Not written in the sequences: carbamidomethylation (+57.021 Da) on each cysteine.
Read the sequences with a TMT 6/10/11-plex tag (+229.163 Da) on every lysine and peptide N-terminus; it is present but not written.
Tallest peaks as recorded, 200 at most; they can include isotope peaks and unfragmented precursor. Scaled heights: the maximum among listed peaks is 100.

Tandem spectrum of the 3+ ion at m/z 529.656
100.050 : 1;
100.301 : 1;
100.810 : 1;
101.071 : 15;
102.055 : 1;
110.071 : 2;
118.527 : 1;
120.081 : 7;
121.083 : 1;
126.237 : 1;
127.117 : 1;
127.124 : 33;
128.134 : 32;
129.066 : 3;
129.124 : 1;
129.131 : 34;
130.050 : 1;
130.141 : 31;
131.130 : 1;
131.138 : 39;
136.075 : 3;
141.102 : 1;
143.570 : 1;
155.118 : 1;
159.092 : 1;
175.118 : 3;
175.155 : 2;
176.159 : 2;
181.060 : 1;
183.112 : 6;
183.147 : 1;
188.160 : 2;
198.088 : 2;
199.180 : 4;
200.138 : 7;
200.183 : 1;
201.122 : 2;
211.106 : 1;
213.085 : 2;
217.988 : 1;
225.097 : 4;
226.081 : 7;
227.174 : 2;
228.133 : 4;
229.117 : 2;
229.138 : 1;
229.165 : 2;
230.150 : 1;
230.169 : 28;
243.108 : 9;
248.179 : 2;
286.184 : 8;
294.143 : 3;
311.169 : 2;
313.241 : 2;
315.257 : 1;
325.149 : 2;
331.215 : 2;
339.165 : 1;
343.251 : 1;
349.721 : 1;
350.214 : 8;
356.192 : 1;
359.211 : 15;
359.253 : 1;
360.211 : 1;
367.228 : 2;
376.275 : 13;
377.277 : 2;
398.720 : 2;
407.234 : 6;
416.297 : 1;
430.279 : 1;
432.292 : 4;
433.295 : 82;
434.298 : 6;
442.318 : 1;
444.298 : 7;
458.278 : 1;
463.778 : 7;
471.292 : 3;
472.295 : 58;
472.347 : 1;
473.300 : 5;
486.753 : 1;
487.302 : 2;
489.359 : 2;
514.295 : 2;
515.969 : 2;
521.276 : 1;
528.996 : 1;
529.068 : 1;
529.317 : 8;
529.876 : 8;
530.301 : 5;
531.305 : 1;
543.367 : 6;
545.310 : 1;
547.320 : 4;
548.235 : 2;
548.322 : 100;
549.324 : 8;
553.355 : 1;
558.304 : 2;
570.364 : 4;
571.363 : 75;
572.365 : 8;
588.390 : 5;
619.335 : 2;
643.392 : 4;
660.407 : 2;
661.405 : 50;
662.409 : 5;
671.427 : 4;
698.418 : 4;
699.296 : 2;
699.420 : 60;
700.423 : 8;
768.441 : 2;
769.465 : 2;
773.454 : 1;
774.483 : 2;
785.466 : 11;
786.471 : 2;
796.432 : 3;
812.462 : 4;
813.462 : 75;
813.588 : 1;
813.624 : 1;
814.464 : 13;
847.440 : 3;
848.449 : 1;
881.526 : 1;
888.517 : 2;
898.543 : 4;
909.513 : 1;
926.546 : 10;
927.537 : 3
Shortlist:
1) ELVQNLLDGK (99%)
Modifications: only the fixed ones
Calculated monoisotopic mass: 1585.9445 Da
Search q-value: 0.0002
From protein: TATA-box binding protein associated factor 4 (TAF4, E1BXA9)
Location: 640-649
Taxon: Gallus gallus
Matched peaks:
- Imm-Q, 101.07
- Imm-E, 102.06
- tag reporter, 127.12
- tag reporter, 128.13
- tag reporter, 129.13
- tag reporter, 130.14
- tag reporter, 131.14
- internal LL-CO, 199.18
- internal VQ-CO, 200.14
- internal LL-CO isotope, 200.18
- internal LD-CO, 201.12
- internal LL, 227.17
- internal VQ, 228.13
- internal LD, 229.12
- internal VQ isotope, 229.14
- intact tag, 230.17
- internal QN, 243.11
- a_1, 331.22
- internal QNL, 356.19
- b_1, 359.21
- b_1 isotope, 360.21
- y_1, 376.28
- y_1 isotope, 377.28
- y_2, 433.30
- y_2 isotope, 434.30
- a_2, 444.30
- b_2, 472.30
- b_2 isotope, 473.30
- a_3, 543.37
- y_3, 548.32
- y_3 isotope, 549.32
- b_3-H2O, 553.36
- b_3, 571.36
- b_3 isotope, 572.37
- y_4-H2O, 643.39
- y_4, 661.41
- y_4 isotope, 662.41
- a_4, 671.43
- b_4, 699.42
- b_4 isotope, 700.42
- y_5, 774.48
- a_5, 785.47
- a_5 isotope, 786.47
- b_5-NH3, 796.43
- b_5, 813.46
- b_5 isotope, 814.46
- b_6-NH3, 909.51
- b_6, 926.55

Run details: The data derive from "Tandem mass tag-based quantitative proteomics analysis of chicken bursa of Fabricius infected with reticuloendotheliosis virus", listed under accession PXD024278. Sample from Gallus gallus. Sample conditions: strain: specific-pathogen-free chicken; material: bursa of Fabricius; fraction: 5. Digestion was done with trypsin. Measured on Q Exactive Plus (HCD).